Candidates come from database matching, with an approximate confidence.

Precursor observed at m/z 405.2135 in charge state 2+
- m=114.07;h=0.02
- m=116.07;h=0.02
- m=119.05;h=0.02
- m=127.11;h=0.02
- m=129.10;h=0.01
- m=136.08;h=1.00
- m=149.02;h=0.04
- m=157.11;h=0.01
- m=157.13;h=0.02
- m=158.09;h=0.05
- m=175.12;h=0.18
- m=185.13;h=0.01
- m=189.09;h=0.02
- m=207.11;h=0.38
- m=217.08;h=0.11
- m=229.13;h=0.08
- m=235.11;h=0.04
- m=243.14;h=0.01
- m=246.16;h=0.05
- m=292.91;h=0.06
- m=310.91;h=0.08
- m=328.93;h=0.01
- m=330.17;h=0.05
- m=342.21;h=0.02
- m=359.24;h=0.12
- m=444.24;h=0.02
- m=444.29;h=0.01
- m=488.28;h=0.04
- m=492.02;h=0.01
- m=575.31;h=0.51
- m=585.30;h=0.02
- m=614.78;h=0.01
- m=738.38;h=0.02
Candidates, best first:
#1 AYSELAR: secure
Modifications: none
Formula: C35H56N10O12
Calculated mass: 808.4079 Da
Mass error: +5.6 ppm
Share of listed intensity explained: 88%
Bonds covered: 6 of 6
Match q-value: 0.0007
Peak labels: 136.08 = imm. Y; 157.11 = y1-H2O+; 157.13 = int LA-CO; 158.09 = y1-NH3+; 175.12 = y1+; 185.13 = int LA; 189.09 = int SE-CO; 207.11 = a2+; 217.08 = int SE; 229.13 = y2-NH3+; 235.11 = b2+; 243.14 = int EL; 246.16 = y2+; 330.17 = int SEL; 342.21 = y3-NH3+; 359.24 = y3+; 488.28 = y4+; 575.31 = y5+; 738.38 = y6+

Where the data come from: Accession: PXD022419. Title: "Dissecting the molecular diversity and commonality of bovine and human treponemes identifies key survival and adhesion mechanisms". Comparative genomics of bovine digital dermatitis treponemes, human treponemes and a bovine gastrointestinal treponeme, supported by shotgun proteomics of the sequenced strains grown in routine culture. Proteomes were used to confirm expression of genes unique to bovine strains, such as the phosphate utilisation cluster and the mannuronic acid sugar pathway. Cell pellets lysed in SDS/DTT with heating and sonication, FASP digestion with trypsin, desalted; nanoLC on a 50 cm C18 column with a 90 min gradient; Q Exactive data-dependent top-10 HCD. Digestion of the proteins employed trypsin. Data were collected on Q Exactive.